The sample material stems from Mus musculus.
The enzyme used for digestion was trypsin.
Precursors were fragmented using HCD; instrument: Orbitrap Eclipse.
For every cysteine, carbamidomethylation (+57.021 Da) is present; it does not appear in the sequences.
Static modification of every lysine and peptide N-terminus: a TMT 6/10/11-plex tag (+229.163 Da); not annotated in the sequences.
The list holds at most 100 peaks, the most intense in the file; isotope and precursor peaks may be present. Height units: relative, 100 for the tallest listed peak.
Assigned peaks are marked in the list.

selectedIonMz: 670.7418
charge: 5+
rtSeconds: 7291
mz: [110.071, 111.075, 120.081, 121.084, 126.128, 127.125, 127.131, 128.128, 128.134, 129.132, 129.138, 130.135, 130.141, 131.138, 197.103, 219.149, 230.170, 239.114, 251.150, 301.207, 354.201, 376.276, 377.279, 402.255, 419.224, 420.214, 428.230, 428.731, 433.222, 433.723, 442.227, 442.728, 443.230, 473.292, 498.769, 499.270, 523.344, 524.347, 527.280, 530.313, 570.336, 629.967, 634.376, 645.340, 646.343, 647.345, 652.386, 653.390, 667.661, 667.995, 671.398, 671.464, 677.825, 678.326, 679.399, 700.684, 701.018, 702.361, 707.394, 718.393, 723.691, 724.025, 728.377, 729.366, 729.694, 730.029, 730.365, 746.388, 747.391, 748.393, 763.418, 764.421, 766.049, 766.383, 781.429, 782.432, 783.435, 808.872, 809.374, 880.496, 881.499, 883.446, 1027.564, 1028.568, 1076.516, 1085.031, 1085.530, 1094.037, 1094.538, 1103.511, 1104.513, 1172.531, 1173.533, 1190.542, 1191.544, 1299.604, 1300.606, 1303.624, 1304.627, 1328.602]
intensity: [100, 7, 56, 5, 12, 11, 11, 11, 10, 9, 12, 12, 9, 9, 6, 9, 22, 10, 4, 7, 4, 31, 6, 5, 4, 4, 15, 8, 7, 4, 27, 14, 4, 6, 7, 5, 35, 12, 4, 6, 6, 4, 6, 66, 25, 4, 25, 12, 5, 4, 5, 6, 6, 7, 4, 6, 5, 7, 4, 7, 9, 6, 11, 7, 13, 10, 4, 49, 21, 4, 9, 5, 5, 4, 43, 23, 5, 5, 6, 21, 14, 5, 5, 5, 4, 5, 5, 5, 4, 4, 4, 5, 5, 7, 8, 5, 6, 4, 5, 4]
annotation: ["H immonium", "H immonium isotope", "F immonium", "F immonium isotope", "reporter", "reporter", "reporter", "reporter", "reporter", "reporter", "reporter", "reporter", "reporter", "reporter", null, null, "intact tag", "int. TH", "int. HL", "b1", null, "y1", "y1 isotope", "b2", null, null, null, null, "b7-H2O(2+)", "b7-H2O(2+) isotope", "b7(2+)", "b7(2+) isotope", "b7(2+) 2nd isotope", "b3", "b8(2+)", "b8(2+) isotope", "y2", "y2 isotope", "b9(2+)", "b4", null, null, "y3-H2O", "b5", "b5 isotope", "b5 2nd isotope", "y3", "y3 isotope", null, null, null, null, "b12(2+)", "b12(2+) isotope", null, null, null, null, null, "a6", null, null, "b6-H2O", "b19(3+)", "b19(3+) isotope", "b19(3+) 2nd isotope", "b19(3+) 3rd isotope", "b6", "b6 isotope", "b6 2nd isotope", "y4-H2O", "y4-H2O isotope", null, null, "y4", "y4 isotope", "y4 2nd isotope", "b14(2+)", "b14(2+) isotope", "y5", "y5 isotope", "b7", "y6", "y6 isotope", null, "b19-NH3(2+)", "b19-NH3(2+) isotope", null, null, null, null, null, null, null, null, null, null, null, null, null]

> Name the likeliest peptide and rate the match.
* ATAGDTHLGGEDFDNRLVSHFVEEFK, 0.99

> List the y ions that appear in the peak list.
y1, y2, y3, y4, y5 and y6.

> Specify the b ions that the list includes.
b1, b2, b3, b4, b5, b6, b7, b8, b9, b12, b14 and b19.

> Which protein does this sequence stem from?
Heat shock 70 kDa protein 1-like (Hspa1l, P16627), residues 223 to 248 (shared; other genes: 7).

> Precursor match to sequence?
Theory gives m/z 670.7429; the error is then -1.6 ppm.